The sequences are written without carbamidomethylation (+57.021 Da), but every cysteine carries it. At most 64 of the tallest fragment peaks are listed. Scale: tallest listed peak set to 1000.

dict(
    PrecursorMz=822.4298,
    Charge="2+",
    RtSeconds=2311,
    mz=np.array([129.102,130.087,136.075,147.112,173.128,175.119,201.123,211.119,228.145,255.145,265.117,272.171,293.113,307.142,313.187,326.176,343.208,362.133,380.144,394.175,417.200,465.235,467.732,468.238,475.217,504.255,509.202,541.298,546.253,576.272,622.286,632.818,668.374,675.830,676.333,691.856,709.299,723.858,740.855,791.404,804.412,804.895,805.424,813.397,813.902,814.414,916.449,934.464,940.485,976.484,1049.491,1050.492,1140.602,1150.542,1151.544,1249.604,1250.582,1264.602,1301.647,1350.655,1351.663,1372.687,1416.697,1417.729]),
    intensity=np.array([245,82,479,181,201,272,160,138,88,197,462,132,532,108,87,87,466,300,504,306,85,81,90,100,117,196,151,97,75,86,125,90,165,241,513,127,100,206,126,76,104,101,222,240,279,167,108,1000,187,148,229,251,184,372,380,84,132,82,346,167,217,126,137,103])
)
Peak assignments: y1 (175.119) | y2 (272.171) | y3 (343.208) | y6 (668.374) | y9 (940.485) | y11 (1140.602) | y13 (1416.697) | b2 (228.145) | b4 (504.255) | b9 (976.484) | b12 (1301.647) | b13 (1372.687) | y2-NH3 (255.145) | b2-NH3 (211.119)
Shortlist: {"ARFESLGSQPVEAPR": "confident"}
Modified residues: none
Chemical formula: C71H114N22O23
Calculated monoisotopic mass: 1642.8427 Da
Share of listed intensity explained: 21%
Bond coverage: 7 of 14
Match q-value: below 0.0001
Order taken from the database: A1-R2, F3-E4, S5-L6, G7-Q9, P10-E12
Another precursor seems to contribute: YESLTDPSKLDSCK [z=2] - y1 (147.112) | b2 (293.113) | y2 (307.142) | b3 (380.144) | y3 (394.175) | y4 (509.202) | y5 (622.286) | b6 (709.299) | y8 (934.464) | y9 (1049.491) | y10 (1150.542) | y12 (1350.655)

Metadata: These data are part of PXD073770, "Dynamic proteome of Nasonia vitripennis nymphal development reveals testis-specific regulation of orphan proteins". The sample material stems from Nasonia vitripennis. Protease used: trypsin. Run on Q Exactive HF.